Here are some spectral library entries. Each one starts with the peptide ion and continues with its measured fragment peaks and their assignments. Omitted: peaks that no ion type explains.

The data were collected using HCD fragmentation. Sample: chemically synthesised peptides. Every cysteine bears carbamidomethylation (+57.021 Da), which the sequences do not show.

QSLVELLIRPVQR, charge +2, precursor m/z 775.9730
175.1189 16 y1
199.1800 4 int. LL-CO
201.1229 2 int. SL
216.0976 5 b2
227.1748 3 int. LL
229.1183 2 int. VE
311.1721 3 b3-H2O
312.1569 2 b3-NH3
329.1814 8 b3
410.2378 2 b4-H2O
411.2222 5 b4-NH3
428.2491 2 b4
482.2717 2 y4-NH3
497.8278 12 y8 2+
499.2995 11 y4
539.2866 2 b5-H2O
540.2687 4 b5-NH3
557.2933 2 b5
562.3505 2 y9 2+
611.8879 2 y10 2+
638.3757 7 y5-NH3
653.3505 2 b6-NH3
655.4026 2 y5
668.4299 4 y11 2+
670.3748 2 b6
751.4569 7 y6-NH3
766.4378 2 b7-NH3
766.9674 58 p-H2O 2+
767.4634 100 p-NH3 2+
768.4830 2 y6
783.4504 2 b7
864.5439 8 y7-NH3
977.6235 4 y8-NH3
1052.6364 5 b9
1106.6750 9 y9-NH3
1123.6954 2 y9
1205.7500 5 y10-NH3
1222.7659 2 y10
1318.8086 2 y11-NH3
1376.8289 7 b12
Chance of being right: 0.99

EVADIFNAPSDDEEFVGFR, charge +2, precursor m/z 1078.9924
120.0808 14 Imm-F
158.0923 5 y1-NH3
175.1188 25 y1
186.0872 7 int. NA
187.0712 20 int. AD
201.1231 51 a2
211.1071 15 b2-H2O
229.1181 32 b2
233.1649 5 int. IF-CO
261.1591 7 int. IF
262.1185 12 int. FN
272.1610 5 a3
277.1172 8 int. EF
282.1446 24 b3-H2O
286.1389 11 int. VAD
300.1180 4 int. PSD
300.1555 17 b3
322.1861 5 y2
333.1561 9 int. FNA
362.1822 6 y3-NH3
376.1877 7 int. DIF
379.2085 25 y3
397.1717 42 b4-H2O
446.2377 6 int. IFNA
461.2488 4 y4-NH3
478.2791 11 y4
500.2752 8 a5
510.2558 7 b5-H2O
528.2684 4 b5
625.3452 24 y5
673.2288 12 int. PSDDEE
754.3898 17 y6
883.4307 43 y7
998.4575 34 y8
1113.4808 6 y9
1200.5197 9 y10
1279.5482 8 y11-H2O
1297.5702 100 y11
1368.6079 20 y12
1482.6471 19 y13
1612.6945 5 y14-NH3
1629.7183 16 y14
1630.7231 17 y14 M+1
Chance of being right: 0.99

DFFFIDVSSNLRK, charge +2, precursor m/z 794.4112
120.0807 19 Imm-F
129.1017 2 y1-H2O
147.1124 3 y1
233.1644 2 int. FI-CO
235.1076 21 a2
261.1594 1 int. FI
263.1022 48 b2
267.1481 5 int. FF-CO
295.1438 9 int. FF
303.2139 5 y2
376.1854 5 int. FID
408.2280 2 int. FFI
410.1702 83 b3
416.2985 3 y3
516.2950 12 y9 2+
523.2520 7 int. FFID
529.2461 8 a4
530.3406 5 y4
557.2386 47 b4
589.8293 36 y10 2+
617.3738 16 y5
642.3311 5 a5
654.3591 1 y11-H2O 2+
663.3630 54 y11 2+
670.3221 13 b5
687.3713 2 y6-NH3
704.4035 51 y6
721.3645 2 b12 2+
736.8967 18 y12 2+
785.9048 17 p-NH3 2+
803.4729 35 y7
856.4235 2 a7
884.4184 5 b7
900.4844 4 y8-H2O
901.4714 4 y8-NH3
918.4992 100 y8
971.4448 2 b8
1014.5621 2 y9-NH3
1031.5833 70 y9
1161.6174 2 y10-NH3
1178.6511 40 y10
1325.7218 10 y11
Chance of being right: 0.99

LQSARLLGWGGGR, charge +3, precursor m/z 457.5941
131.0815 1 int. SA-CO
159.0757 1 int. SA
159.0908 3 Imm-W
225.1234 5 b2-NH3
242.1496 9 b2
258.1211 2 y5-NH3 2+
346.1829 8 y4
451.5897 5 p-H2O 3+
521.7983 5 y10 2+
532.2617 2 y5
565.3143 100 y11 2+
589.2830 7 y6
620.3383 4 y12-H2O 2+
620.8317 20 y12-NH3 2+
629.3438 29 y12 2+
669.4093 2 b6
839.5070 2 b8
Chance of being right: 0.99

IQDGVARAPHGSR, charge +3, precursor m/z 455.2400
101.0705 6 Imm-Q
110.0708 18 Imm-H
175.1181 16 y1
225.1233 5 b2-NH3
242.1490 9 b2
262.1484 5 y2
426.2307 12 y8 2+
495.7626 7 y10-NH3 2+
504.2787 73 y10 2+
513.2613 5 b5
553.2787 15 y5
561.7907 100 y11 2+
616.8120 10 y12-H2O 2+
617.3090 47 y12-NH3 2+
625.8192 82 y12 2+
834.4323 8 y8-NH3
Chance of being right: 0.90

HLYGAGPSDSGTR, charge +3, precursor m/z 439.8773
110.0714 16 Imm-H
127.0869 6 int. GP-CO
136.0759 4 Imm-Y
155.0815 7 int. GP
157.0975 5 int. PS-CO
175.1192 6 y1
185.0920 4 int. PS
223.1556 15 a2
224.1027 2 int. GPS-H2O
242.1134 3 int. GPS
251.1503 27 b2
271.6410 3 b5 2+
276.1686 3 y2
282.1080 4 int. PSD-H2O
300.1186 4 int. PSD
302.6381 11 y6-H2O 2+
333.1881 20 y3
351.1647 8 y7-H2O 2+
357.1393 3 int. GPSD
360.1696 48 y7 2+
379.6748 11 y8-H2O 2+
388.6805 7 y8 2+
396.2039 7 b3-H2O
403.1979 2 y4-NH3
414.2139 6 b3
420.2203 58 y4
433.8743 11 p-H2O 3+
471.2355 24 b4
514.2771 10 a5
517.2329 3 y5-H2O
535.2474 52 y5
542.2722 34 b5
571.2998 19 a6
581.2838 7 b6-H2O
599.2937 100 b6
604.2689 13 y6-H2O
622.2794 78 y6
701.3213 7 y7-H2O
719.3316 14 y7
758.3379 4 y8-H2O
765.3741 2 b8-H2O
776.3600 4 y8
Chance of being right: 0.99